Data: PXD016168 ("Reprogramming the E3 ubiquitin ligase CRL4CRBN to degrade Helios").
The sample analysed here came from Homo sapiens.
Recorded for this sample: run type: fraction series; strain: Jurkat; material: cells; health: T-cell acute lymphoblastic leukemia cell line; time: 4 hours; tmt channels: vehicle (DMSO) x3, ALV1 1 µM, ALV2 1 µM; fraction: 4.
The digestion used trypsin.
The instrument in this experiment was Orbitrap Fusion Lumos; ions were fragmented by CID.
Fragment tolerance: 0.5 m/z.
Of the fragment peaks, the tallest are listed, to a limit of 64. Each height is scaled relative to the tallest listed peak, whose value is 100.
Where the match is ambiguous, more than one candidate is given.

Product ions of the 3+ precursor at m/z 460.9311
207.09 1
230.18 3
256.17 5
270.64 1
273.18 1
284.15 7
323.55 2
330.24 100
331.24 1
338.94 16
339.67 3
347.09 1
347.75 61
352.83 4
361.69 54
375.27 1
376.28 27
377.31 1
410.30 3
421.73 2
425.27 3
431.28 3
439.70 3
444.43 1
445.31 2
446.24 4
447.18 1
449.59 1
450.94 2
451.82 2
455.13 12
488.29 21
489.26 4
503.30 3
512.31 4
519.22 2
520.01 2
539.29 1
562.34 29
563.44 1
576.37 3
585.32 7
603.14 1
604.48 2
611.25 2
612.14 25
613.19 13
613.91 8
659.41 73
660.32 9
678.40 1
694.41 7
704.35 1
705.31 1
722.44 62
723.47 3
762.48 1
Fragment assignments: 284.15 = b4-H2O++, 330.24 = y3++, 352.83 = b5-H2O++, 361.69 = b5++, 376.28 = y1, 377.31 = y1 13C, 410.30 = b6++, 431.28 = b2, 455.13 = p-H2O+++, 488.29 = b3, 489.26 = b3 13C, 503.30 = b7++, 562.34 = y2, 563.44 = y2 13C, 585.32 = b4, 659.41 = y3, 660.32 = y3 13C, 722.44 = b5, 723.47 = b5 13C
Possible sequences: {"(tmt)-SNGPHPWK(tmt)": "almost certain"}
Mods: a TMT 6/10/11-plex tag on the N-terminus and a TMT 6/10/11-plex tag on K8
Formula: C58[13C]8H99N15[15N]2O15
Calculated monoisotopic mass: 1379.7716 Da
Error: -0.1 ppm
Cleavages seen: 6 of 7
Protein match: Protein MMS22-like (MMS22L, Q6ZRQ5)
Protein positions: 498-505
Protein's organism: Homo sapiens
Residues whose order the peaks leave open: S1-N2